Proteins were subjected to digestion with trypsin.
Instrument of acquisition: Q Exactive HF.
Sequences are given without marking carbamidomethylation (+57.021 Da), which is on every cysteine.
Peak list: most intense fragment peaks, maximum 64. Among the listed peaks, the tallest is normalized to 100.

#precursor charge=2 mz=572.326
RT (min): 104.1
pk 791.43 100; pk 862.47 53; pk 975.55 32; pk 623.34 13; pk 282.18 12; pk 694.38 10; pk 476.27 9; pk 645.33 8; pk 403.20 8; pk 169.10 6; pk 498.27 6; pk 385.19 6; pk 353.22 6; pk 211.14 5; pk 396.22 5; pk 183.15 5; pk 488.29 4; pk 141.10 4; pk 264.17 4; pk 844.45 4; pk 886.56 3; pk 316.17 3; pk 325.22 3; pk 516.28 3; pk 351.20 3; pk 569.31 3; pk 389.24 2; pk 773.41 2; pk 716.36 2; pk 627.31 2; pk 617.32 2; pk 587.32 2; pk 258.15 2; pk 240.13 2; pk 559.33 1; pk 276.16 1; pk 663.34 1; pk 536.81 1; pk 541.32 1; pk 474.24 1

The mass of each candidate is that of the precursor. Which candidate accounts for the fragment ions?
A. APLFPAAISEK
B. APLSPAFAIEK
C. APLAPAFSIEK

Candidate C, APLAPAFSIEK. Series b and y, matched ions: 7 for A, 7 for B and 13 for C.

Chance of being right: 0.99
Ions assigned: 276.16 is y2, 389.24 is y3, 476.27 is y4, 623.34 is y5, 694.38 is y6, 791.43 is y7, 396.22 is y7²⁺, 862.47 is y8, 975.55 is y9, 536.81 is y10²⁺, 169.10 is b2, 282.18 is b3, 353.22 is b4, 258.15 is y2-H2O, 773.41 is y7-H2O, 844.45 is y8-H2O, 264.17 is b3-H2O, 141.10 is a2, 325.22 is a4, 183.15 is int PL-CO, 211.14 is int PL, 240.13 is int APA, 316.17 is int PAF, 403.20 is int PAFS, 516.28 is int PAFSI, 645.33 is int PAFSIE